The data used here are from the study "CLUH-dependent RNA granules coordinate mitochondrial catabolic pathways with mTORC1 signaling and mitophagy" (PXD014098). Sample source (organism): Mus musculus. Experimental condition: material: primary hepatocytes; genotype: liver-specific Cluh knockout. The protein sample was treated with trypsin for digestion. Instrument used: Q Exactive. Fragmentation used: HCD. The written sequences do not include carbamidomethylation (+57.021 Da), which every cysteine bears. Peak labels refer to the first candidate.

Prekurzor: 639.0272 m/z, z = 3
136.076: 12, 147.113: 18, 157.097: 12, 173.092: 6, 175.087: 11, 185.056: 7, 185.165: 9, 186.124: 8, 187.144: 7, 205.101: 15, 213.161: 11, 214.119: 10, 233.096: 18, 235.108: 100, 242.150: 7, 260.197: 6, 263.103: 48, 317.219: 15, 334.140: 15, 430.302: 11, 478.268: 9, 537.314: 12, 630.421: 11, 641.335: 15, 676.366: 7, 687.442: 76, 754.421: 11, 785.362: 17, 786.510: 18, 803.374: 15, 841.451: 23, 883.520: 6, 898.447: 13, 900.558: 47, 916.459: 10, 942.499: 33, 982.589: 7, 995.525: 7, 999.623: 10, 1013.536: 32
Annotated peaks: 147.113 y1 +K | 260.197 y2 +L | 317.219 y3 +G | 430.302 y4 +I | 630.421 y6 +SI | 687.442 y7 +G | 786.510 y8 +V | 900.558 y9 +N | 999.623 y10 +V | 233.096 b2 +TM | 803.374 b8 | 916.459 b9 +I | 883.520 y9-NH3 | 982.589 y10-NH3 | 785.362 b8-H2O | 898.447 b9-H2O | 205.101 a2 | 157.097 int(VG) | 185.165 int(IV-CO) | 186.124 int(VN-CO) | 213.161 int(IV) | 214.119 int(VN) | 242.150 int(IQ)
Candidates, best first: {"TMIQQGGSIVNVGSIIGLK": "99%"}
PTMs: none; Formula: C83H147N23O26S; Monoisotopic mass: 1914.0608 Da; Precursor mass error: -0.6 ppm; Intensity explained: 51%; Organism: Mus musculus; Precursor neutral mass: 1914.060 Da; Order not shown by the fragments: T1-M2, I3-S8, S14-I15